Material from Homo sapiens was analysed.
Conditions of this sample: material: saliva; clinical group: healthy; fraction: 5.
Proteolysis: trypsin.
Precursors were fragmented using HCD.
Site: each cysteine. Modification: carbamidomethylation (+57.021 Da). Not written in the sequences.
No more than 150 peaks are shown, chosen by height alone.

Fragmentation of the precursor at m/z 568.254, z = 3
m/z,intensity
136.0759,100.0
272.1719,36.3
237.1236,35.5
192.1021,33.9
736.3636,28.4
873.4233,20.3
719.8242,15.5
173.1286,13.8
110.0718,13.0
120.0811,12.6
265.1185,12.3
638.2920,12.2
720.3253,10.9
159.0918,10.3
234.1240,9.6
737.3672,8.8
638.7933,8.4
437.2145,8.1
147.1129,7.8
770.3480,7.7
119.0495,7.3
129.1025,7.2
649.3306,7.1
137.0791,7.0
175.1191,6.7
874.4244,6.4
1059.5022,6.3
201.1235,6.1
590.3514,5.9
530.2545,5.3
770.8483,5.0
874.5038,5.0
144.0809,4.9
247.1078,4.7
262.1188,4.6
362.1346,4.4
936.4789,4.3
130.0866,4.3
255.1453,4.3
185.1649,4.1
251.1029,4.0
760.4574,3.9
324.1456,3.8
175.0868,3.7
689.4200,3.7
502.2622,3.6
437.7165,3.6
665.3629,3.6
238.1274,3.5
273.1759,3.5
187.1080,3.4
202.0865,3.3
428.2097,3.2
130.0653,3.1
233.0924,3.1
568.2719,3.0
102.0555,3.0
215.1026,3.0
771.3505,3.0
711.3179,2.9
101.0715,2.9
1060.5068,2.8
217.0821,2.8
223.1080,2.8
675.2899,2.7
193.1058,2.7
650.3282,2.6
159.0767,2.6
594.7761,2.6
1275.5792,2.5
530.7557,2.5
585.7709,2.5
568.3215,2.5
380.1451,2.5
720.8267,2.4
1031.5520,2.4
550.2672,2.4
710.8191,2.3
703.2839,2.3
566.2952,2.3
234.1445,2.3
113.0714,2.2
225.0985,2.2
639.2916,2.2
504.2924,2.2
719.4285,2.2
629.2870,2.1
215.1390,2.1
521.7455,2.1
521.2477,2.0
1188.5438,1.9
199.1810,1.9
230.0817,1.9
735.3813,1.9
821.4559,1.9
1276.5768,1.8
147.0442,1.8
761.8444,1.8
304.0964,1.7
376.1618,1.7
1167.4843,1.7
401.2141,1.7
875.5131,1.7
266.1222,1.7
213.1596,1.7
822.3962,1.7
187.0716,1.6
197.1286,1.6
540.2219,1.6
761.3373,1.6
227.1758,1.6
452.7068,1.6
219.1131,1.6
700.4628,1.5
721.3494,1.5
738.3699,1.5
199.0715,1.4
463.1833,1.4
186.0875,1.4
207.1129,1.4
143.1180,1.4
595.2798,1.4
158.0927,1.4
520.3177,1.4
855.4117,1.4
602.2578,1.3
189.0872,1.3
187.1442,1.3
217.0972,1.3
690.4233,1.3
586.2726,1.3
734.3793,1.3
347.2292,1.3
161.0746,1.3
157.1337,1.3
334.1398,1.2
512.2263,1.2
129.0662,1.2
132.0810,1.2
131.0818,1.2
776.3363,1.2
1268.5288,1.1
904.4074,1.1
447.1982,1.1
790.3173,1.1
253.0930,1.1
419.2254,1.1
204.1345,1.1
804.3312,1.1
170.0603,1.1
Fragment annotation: 102.0555 E immonium, 110.0718 H immonium, 120.0811 F immonium, 136.0759 Y immonium, 137.0791 Y immonium isotope, 158.0927 y1-NH3, 159.0918 W immonium, 175.1191 y1, 189.0872 int. SE-CO, 199.0715 int. SE-H2O, 217.0821 int. SE, 223.1080 int. YS-CO, 225.0985 int. HS, 233.0924 int. YS-H2O, 237.1236 a2, 238.1274 a2 isotope, 247.1078 b2-H2O, 251.1029 int. YS, 255.1453 y2-NH3, 265.1185 b2, 266.1222 b2 isotope, 272.1719 y2, 273.1759 y2 isotope, 324.1456 int. WH, 362.1346 int. YSE-H2O, 380.1451 int. YSE, 401.2141 y3, 428.2097 y7-H2O++, 437.2145 y7++, 437.7165 y7++ isotope, 502.2622 y4, 521.2477 y8-H2O++, 521.7455 y8-NH3++, 530.2545 y8++, 530.7557 y8++ isotope, 540.2219 int. SEWH, 585.7709 y9-H2O++, 586.2726 y9-H2O++ isotope, 594.7761 y9++, 595.2798 y9++ isotope, 629.2870 y10-H2O++, 638.2920 y10++, 638.7933 y10++ isotope, 639.2916 y10++ 2nd isotope, 649.3306 y5, 650.3282 y5 isotope, 710.8191 y11-H2O++, 711.3179 y11-H2O++ isotope, 719.8242 y11++, 720.3253 y11++ isotope, 720.8267 y11++ 2nd isotope, 736.3636 y6, 737.3672 y6 isotope, 738.3699 y6 2nd isotope, 761.3373 y12-H2O++, 761.8444 y12-H2O++ isotope, 770.3480 y12++, 770.8483 y12++ isotope, 771.3505 y12++ 2nd isotope, 855.4117 y7-H2O, 873.4233 y7, 874.4244 y7 isotope, 1059.5022 y8, 1060.5068 y8 isotope, 1188.5438 y9, 1275.5792 y10, 1276.5768 y10 isotope
Candidates:
  YTYSEWHSFTQ(+0.98)PR | confident
Mods: deamidation on Q11; Molecular formula: C79H103N19O24; Calculated monoisotopic mass: 1701.7423 Da; Cleavages seen: 12 of 12; Precursor neutral mass: 1701.740 Da; Stretches of unproven order: none